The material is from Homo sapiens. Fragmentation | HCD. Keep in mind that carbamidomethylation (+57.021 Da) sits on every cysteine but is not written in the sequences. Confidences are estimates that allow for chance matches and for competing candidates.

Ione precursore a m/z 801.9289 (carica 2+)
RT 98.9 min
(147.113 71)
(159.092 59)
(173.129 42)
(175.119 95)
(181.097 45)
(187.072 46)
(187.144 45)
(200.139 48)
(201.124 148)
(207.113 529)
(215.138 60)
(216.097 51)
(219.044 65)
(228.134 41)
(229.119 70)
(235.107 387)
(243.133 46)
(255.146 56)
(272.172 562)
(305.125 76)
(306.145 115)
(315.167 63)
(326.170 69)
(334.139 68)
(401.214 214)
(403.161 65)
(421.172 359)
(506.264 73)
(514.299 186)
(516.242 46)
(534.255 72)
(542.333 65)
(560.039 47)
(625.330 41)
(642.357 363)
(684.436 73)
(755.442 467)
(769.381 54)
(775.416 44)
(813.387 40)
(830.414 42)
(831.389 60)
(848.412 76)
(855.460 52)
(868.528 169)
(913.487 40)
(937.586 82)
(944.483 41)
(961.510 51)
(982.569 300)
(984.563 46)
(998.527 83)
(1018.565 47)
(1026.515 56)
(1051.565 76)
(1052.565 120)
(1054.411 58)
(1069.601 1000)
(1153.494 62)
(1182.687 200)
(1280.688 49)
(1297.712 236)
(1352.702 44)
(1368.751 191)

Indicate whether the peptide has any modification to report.
No, none.

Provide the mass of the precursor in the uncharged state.
It comes to 1601.843 Da, via (m/z − 1.00728) × 2.

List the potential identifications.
{"SFADISNLLQIEPR": "near certain"}

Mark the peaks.
y1: 175.119
y2: 272.172
y3: 401.214
y4: 514.299
y5: 642.357
y6: 755.442
y7: 868.528
y8: 982.569
y9: 1069.601
y10: 1182.687
y11: 1297.712
y12: 1368.751
b2: 235.107
b3: 306.145
b4: 421.172
b5: 534.255
b8: 848.412
y2-NH3: 255.146
y5-NH3: 625.330
y9-NH3: 1052.565
y11-NH3: 1280.688
b4-H2O: 403.161
b5-H2O: 516.242
b8-NH3: 831.389
a2: 207.113
a5: 506.264
int. IS-CO: 173.129
int. AD: 187.072
int. NL-CO: 200.139
int. IS: 201.124
int. IE-CO: 215.138
int. NL: 228.134
int. DI: 229.119
int. IE: 243.133
int. ISN: 315.167
int. FAD: 334.139

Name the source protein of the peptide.
Mitochondrial import receptor subunit TOM34 (TOMM34, Q15785), residues 280 to 293.

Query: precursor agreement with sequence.
The calculated m/z is 801.9279, so the error is +1.2 ppm.

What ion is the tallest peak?
m/z 1069.601 is labelled y9, which refers to the last 9 residues (SNLLQIEPR), charge 1+.